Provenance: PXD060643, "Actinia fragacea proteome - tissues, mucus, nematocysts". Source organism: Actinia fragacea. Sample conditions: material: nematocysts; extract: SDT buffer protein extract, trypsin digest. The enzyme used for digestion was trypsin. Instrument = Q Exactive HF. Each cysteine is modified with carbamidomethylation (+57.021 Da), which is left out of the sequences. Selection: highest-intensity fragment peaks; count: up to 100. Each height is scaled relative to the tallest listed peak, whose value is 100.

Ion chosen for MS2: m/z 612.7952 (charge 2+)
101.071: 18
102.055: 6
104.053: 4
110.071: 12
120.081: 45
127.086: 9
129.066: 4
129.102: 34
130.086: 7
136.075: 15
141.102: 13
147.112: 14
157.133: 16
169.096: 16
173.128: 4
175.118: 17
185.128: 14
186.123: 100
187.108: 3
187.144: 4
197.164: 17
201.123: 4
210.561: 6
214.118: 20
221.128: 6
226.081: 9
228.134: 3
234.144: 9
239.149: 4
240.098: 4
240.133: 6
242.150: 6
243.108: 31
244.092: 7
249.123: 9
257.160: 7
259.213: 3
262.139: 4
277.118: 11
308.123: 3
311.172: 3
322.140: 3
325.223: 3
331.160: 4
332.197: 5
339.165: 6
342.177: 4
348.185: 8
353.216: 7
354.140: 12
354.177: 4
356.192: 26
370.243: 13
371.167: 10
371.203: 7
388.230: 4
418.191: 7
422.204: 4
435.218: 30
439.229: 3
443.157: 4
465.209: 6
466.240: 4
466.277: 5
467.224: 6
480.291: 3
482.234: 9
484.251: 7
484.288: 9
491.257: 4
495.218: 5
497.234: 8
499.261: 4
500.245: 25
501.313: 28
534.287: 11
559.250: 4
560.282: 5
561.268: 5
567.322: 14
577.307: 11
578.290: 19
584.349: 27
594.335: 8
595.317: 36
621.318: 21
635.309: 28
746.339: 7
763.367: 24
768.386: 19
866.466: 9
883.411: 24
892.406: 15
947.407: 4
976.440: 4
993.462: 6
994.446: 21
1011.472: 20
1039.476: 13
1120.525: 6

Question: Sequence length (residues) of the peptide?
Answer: A total of 11 residues.

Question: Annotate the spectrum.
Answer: [(147.112, "y1+ +K"), (234.144, "y2+ +S"), (348.185, "y3+ +N"), (435.218, "y4+ +S"), (534.287, "y5+ +V"), (621.318, "y6+ +S"), (768.386, "y7+ +F"), (883.411, "y8+ +D"), (1011.472, "y9+ +Q"), (214.118, "b2+ +NV"), (342.177, "b3+ +Q"), (129.102, "y1-H2O+"), (130.086, "y1-NH3+"), (331.160, "y3-NH3+"), (418.191, "y4-NH3+"), (993.462, "y9-H2O+"), (994.446, "y9-NH3+"), (497.234, "y9-H2O++"), (186.123, "a2+"), (101.071, "imm(Q)"), (120.081, "imm(F)")]

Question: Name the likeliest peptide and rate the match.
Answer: NVQDFSVSNSK (very high, 99%)
Probable co-eluting peptide: ALFEQGSSSAAR, charge 2, m/z 612.30; its peaks: y1+ 175.118, b2+ 185.128, b3+ 332.197, y5+ 491.257, y6+ 578.290, y7+ 635.309, y8+ 763.367, y9+ 892.406, y10+ 1039.476